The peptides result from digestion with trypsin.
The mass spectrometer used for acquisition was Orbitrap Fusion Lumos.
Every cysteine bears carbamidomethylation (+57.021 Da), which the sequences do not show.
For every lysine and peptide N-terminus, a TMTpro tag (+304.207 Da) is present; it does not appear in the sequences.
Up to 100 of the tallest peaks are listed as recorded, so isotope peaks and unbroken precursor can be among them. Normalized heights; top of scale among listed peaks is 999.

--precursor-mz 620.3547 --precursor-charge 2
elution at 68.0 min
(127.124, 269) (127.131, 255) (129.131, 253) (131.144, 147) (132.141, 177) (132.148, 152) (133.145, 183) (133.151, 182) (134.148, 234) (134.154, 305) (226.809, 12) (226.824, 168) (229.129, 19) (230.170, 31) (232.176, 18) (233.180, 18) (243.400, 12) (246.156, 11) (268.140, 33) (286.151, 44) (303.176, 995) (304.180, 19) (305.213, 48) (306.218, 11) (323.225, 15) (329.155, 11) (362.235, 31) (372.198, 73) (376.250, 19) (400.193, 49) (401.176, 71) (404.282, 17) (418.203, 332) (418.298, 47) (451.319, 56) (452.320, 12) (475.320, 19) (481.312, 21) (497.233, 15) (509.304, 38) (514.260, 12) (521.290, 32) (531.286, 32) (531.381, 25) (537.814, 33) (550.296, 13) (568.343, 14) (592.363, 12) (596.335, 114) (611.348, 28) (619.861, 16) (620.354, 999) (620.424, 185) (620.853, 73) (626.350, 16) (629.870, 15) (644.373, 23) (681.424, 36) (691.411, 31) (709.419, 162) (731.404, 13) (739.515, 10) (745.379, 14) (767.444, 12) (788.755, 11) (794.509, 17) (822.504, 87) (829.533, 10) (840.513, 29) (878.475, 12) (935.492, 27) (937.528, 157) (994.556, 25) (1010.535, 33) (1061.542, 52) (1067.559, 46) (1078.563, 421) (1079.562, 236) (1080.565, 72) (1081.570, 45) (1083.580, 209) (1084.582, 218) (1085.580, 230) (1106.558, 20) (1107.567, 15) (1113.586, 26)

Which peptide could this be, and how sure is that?
1. GFSLLN(+0.98)GAR [high, 99%]

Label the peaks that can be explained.
127.124 [tag reporter]; 127.131 [tag reporter]; 129.131 [tag reporter]; 131.144 [tag reporter]; 132.141 [tag reporter]; 132.148 [tag reporter]; 133.145 [tag reporter]; 133.151 [tag reporter]; 134.148 [tag reporter]; 134.154 [tag reporter]; 229.129 [y(2)-NH3]; 246.156 [y(2)]; 286.151 [y(3)-NH3]; 303.176 [y(3)]; 304.180 [y(3) M+1]; 305.213 [whole tag]; 306.218 [whole tag M+1]; 362.235 [b(1)]; 400.193 [y(4)-H2O]; 401.176 [y(4)-NH3]; 418.203 [y(4)]; 481.312 [a(2)]; 509.304 [b(2)]; 514.260 [y(5)-NH3]; 531.286 [y(5)]; 568.343 [a(3)]; 596.335 [b(3)]; 611.348 [precursor-H2O(2+)]; 620.354 [precursor(2+)]; 620.853 [precursor(2+) M+1]; 644.373 [y(6)]; 681.424 [a(4)]; 691.411 [b(4)-H2O]; 709.419 [b(4)]; 731.404 [y(7)]; 794.509 [a(5)]; 822.504 [b(5)]; 878.475 [y(8)]; 937.528 [b(6)]; 994.556 [b(7)]

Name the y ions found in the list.
y2, y3, y4, y5, y6, y7 and y8.

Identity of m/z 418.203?
The ion y(4) gives the peak at m/z 418.203; it corresponds to the last 4 residues (NGAR), charge 1+.

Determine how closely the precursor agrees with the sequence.
The mass error is +0.4 ppm, as the calculated m/z is 620.3545.

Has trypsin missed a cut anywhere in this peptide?
Zero missed sites.